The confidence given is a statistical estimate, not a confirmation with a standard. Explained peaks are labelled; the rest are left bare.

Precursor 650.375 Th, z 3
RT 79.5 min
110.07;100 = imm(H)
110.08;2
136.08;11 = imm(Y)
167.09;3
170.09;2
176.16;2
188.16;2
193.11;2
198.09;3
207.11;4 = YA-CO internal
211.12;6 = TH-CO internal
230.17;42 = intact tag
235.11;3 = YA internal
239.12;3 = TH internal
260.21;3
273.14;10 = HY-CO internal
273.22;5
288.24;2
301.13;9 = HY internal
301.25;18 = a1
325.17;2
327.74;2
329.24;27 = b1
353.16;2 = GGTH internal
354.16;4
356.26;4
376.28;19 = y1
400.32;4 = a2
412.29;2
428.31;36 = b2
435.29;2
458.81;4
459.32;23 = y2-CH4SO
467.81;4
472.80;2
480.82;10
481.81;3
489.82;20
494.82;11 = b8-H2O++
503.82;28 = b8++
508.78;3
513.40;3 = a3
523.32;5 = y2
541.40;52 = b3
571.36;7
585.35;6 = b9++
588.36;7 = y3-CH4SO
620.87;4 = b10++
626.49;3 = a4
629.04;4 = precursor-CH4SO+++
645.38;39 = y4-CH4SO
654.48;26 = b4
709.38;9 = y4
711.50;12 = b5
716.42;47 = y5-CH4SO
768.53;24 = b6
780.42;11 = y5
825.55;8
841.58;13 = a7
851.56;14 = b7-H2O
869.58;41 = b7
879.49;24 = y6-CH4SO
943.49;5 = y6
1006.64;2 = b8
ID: [TMT6plex]-VVLIGGTHYAGEM[Oxidation]K[TMT6plex]
Estimated confidence: firm, 99%
Competing matches: none
Mods: a TMT 6/10/11-plex tag on the N-terminus, oxidation on M13 and a TMT 6/10/11-plex tag on K14
Formula: C82[13C]8H147N19[15N]2O24S
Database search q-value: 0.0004
Protein match: Phosphoenolpyruvate carboxykinase (ATP) (pckA, B8FZX0)
Residues: 170-183
Neutral mass: 1948.103 Da
Order not fixed by the main ion series: G11-E12

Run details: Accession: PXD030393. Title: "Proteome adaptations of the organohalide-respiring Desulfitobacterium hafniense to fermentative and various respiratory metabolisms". Sample from Desulfitobacterium hafniense DCB-2. Recorded for this sample: strain: DCB-2; material: cells; extract: OFF-Gel peptide fraction; fraction: 09. Peptides were produced with trypsin as the protease. The instrument was Orbitrap Fusion Lumos, and the fragmentation method was HCD.